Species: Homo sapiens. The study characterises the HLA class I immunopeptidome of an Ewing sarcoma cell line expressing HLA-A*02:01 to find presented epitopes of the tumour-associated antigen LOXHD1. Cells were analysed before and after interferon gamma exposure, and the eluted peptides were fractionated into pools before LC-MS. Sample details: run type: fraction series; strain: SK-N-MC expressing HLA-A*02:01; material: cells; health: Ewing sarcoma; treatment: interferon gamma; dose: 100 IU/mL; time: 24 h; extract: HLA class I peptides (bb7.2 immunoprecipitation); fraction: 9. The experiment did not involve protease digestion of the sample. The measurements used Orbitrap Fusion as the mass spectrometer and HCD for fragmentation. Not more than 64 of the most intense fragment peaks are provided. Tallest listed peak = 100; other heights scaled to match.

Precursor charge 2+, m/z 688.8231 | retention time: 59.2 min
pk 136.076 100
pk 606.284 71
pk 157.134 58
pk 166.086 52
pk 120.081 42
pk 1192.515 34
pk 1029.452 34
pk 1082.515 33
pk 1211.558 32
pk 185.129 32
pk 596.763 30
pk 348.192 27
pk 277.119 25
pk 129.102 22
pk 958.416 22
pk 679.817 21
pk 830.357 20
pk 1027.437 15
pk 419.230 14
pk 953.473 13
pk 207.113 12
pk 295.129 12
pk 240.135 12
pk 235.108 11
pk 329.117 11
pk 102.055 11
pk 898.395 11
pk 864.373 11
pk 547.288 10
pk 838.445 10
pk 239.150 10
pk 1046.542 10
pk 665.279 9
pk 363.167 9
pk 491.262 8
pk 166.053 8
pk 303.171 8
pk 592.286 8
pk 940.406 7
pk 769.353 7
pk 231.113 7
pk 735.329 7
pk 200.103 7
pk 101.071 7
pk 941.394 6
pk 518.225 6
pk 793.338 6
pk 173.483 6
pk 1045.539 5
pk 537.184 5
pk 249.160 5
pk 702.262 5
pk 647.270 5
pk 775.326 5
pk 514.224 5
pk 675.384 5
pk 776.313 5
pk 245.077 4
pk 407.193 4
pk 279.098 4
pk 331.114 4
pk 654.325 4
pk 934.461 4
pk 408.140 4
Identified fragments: [(166.086, "y1 +F"), (295.129, "y2 +E"), (702.262, "y5 +YDE"), (830.357, "y6 +K"), (958.416, "y7 +Q"), (1029.452, "y8 +A"), (1192.515, "y9 +Y"), (596.763, "y9(2+)"), (185.129, "b2 +AL"), (348.192, "b3 +Y"), (419.230, "b4 +A"), (547.288, "b5 +Q"), (675.384, "b6 +K"), (838.445, "b7 +Y"), (953.473, "b8 +D"), (1082.515, "b9 +E"), (1211.558, "b10 +E"), (606.284, "b10(2+)"), (277.119, "y2-18"), (940.406, "y7-18"), (941.394, "y7-17"), (157.134, "a2"), (679.817, "parent-18(2+)"), (200.103, "internal AQ"), (207.113, "internal YA-28"), (235.108, "internal YA"), (245.077, "internal DE"), (279.098, "internal YD"), (363.167, "internal YAQ"), (407.193, "internal KYD"), (408.140, "internal YDE"), (491.262, "internal YAQK"), (537.184, "internal YDEE"), (101.071, "immonium Q"), (102.055, "immonium E"), (120.081, "immonium F"), (136.076, "immonium Y")]
Match: ALYAQKYDEEF
Chance of being right: 99%
Other contenders: n/a
PTMs: none | Monoisotopic mass: 1375.6296 Da | Precursor mass error: +1.5 ppm | Share of listed intensity explained: 79% | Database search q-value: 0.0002 | From protein: Exportin-2 (CSE1L, P55060) | Organism: Homo sapiens | Order taken from the database: A1-L2